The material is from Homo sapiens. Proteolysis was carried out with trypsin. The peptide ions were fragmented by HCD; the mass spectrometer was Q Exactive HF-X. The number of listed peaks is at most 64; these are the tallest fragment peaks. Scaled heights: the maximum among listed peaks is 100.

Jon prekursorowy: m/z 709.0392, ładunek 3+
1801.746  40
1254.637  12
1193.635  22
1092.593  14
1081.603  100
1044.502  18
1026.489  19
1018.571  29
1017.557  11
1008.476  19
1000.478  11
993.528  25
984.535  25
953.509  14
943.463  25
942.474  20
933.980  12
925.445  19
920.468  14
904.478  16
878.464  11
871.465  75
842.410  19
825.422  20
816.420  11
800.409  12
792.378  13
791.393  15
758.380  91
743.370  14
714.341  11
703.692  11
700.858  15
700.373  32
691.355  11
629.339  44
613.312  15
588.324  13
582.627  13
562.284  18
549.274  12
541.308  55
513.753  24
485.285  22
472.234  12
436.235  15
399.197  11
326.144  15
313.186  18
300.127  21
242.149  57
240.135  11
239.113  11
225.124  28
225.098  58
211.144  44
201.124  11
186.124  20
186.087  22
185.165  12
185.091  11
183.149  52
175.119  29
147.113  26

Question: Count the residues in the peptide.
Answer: Peptide length = 17 residues.

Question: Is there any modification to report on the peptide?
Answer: No, none to report.

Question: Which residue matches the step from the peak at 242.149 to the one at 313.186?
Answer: For a gap of 71.037, the match is alanine (A), with residue mass 71.037.

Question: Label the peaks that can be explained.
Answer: 147.113 is y1+; 629.339 is y4+; 758.380 is y5+; 871.465 is y6+; 436.235 is y6++; 984.535 is y7+; 1081.603 is y8+; 541.308 is y8++; 825.422 is y13++; 942.474 is y15++; 242.149 is b2+; 313.186 is b3+; 613.312 is b5+; 842.410 is b7+; 943.463 is b8+; 472.234 is b8++; 1044.502 is b9+; 1254.637 is b11+; 816.420 is y13-H2O++; 933.980 is y15-NH3++; 225.124 is b2-NH3+; 925.445 is b8-H2O+; 1026.489 is b9-H2O+; 513.753 is b9-H2O++; 562.284 is b10-H2O++; 183.149 is int. PL-CO; 211.144 is int. PL; 239.113 is int. HT

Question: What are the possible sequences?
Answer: LQAYHTQTTPLIEYYRK 0.99

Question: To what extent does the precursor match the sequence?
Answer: The expected m/z is 709.0407, making the error -2.2 ppm.

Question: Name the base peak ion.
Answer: m/z 1081.603 is y8+: the last 8 residues (PLIEYYRK), charge 1+.

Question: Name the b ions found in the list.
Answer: b2, b3, b5, b7, b8, b9 and b11.

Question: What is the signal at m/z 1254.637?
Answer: The signal at m/z 1254.637 is annotated b11+: the first 11 residues (LQAYHTQTTPL), charge 1+.